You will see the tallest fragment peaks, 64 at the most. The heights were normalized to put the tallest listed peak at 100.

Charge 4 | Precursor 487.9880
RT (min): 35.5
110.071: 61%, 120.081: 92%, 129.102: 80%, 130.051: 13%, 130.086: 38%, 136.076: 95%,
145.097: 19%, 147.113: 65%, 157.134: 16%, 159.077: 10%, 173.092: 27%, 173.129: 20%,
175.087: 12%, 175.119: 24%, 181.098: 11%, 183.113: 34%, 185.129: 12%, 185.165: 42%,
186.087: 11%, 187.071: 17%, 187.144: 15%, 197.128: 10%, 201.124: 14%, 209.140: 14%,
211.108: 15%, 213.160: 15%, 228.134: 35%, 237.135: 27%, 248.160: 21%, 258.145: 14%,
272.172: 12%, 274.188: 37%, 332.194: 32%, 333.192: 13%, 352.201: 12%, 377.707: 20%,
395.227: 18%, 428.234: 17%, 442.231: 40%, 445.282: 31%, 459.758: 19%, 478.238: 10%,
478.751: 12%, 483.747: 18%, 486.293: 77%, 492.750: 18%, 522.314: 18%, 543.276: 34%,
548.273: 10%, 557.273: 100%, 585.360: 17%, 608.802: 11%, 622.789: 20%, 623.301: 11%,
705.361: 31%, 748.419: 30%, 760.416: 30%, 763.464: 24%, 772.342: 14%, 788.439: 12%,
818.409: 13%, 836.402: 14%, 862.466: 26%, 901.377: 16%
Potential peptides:
#1 RRANQQETEMFYFTK - 99%
Modifications: none
Chemical formula: C85H129N25O26S
Monoisotopic mass: 1947.9261 Da
Mass error: -1.7 ppm
Matched intensity: 40%
Backbone bonds with an ion: 8 of 14
Measured neutral mass: 1947.923 Da
Fragment assignments: 147.113 [y1]; 248.160 [y2]; 395.227 [y3]; 705.361 [y5]; 836.402 [y6]; 377.707 [b6^2]; 442.231 [b7^2]; 492.750 [b8^2]; 557.273 [b9^2]; 622.789 [b10^2]; 129.102 [y1-H2O]; 130.086 [y1-NH3]; 483.747 [b8-H2O^2]; 548.273 [b9-H2O^2]; 120.081 [imm(F)]; 136.076 [imm(Y)]
Further peaks fit a co-eluting peptide: LNYVPLEK (2+, m/z 488.28): 228.134 [b2]; 486.293 [y4]; 585.360 [y5]; 748.419 [y6]; 862.466 [y7]

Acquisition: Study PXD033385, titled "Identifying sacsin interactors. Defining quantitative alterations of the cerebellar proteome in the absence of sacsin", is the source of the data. Organisms in this study: Homo sapiens and Mus musculus. The study asks what sacsin, the protein lost in the neurodegenerative ataxia ARSACS, does in neurons. Endogenous sacsin was immunoprecipitated from SH-SY5Y cells differentiated into neurons, with SACS knockout cells as the negative control, to find its interactors. Label-free proteomics compared cerebella of 5-month-old Sacs knockout and wild-type mice (3 each, each injected twice). Experimental condition: strain: C57BL/6; material: cerebellum; genotype: Sacs knockout; extract: whole tissue lysate (8 M urea); method: Orbitrap Exploris 480. Proteins were subjected to digestion with trypsin. Fragmentation mode: HCD.